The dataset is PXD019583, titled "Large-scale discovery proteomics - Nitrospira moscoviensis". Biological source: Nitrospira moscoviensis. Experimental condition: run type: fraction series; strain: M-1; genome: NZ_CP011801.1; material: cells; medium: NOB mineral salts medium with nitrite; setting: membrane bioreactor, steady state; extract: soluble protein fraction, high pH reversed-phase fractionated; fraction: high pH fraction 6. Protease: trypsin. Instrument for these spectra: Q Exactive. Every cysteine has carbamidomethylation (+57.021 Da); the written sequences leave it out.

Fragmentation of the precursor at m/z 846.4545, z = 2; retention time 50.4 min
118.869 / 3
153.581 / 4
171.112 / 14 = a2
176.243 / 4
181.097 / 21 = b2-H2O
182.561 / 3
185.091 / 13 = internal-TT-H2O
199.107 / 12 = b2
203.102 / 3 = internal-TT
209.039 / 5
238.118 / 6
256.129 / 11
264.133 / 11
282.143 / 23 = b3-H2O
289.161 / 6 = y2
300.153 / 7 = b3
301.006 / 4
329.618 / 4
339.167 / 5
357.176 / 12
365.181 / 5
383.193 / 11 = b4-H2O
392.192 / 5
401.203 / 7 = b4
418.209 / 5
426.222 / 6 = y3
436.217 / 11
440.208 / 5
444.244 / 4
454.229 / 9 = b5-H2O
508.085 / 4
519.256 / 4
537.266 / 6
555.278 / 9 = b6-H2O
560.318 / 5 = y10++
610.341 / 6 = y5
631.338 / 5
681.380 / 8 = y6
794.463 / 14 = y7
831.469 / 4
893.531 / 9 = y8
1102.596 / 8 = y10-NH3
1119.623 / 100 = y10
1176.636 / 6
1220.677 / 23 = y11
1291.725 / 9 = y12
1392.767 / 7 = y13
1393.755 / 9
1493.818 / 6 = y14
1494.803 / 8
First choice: PTTTATPEVLAALHNR [secure, 99%]
Molecular formula: C73H122N22O24; Precursor mass error: -3.4 ppm; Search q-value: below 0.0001; Protein match: Transketolase (Tktl, A0A0K2GG43); Organism: Nitrospira moscoviensis; Order not fixed by the main ion series: P1-T2, P7-E8, A12-L13, N15-R16